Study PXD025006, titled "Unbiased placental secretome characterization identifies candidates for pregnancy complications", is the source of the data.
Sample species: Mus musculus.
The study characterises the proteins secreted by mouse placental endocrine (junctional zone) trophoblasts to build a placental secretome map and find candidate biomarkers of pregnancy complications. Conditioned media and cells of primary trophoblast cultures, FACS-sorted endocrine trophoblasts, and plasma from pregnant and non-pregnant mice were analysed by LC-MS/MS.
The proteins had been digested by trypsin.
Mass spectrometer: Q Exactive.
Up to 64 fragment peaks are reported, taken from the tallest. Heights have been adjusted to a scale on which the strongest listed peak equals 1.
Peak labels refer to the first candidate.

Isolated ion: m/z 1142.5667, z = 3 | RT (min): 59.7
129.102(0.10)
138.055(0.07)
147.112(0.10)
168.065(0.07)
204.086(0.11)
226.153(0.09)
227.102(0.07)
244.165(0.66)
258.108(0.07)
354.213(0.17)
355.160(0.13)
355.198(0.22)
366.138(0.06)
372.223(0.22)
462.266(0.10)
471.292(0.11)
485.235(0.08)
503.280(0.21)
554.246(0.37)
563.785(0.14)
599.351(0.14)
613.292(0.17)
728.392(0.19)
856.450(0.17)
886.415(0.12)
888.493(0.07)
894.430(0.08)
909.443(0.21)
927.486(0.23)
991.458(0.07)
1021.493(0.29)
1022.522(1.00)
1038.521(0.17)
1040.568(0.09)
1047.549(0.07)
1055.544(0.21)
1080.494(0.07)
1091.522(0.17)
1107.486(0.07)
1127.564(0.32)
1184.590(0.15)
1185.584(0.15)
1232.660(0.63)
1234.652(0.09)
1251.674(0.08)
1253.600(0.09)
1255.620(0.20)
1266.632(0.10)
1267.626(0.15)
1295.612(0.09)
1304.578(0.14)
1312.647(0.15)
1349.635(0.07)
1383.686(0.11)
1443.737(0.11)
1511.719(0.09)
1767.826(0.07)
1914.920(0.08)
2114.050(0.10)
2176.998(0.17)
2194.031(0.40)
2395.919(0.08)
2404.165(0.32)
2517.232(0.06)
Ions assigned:
y1 +K: 147.11
y2 +P: 244.17
y3 +Q: 372.22
y4 +V: 471.29
y5 +Q: 599.35
y6 +E: 728.39
y7 +Q: 856.45
y8 +A: 927.49
y9 +Q: 1055.54
y10 +E: 1184.59
y11 +Q: 1312.65
y12 +A: 1383.69
y19: 2194.03
y21 +PL: 2404.17
y22 +L: 2517.23
b5: 485.24
b6 +Q: 613.29
b9 +PQA: 909.44
b10 +L: 1022.52
b12 +PL: 1232.66
b20: 2114.05
y1-H2O: 129.10
y2-H2O: 226.15
y3-H2O: 354.21
y3-NH3: 355.20
y9-NH3: 1038.52
y11-NH3: 1295.61
y19-NH3: 2177.00
internal-PE: 227.10
internal-EQ: 258.11
internal-PEQ: 355.16
y10 isotope: 1185.58
Candidate sequences:
  KGSPDQPQALPLPEQAQEQAQEQAQEQVQPK | 99%
Molecular formula: C145H233N43O53
Calculated mass: 3424.6859 Da
Mass error: -2.2 ppm
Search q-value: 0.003
Source protein: Apolipoprotein A-IV (Apoa4, P06728)
Position in protein: 361-391
Observed mass: 3424.678 Da
Residues the ladder does not order: K1-D5, P7-A9, P11-L12, P13-Q19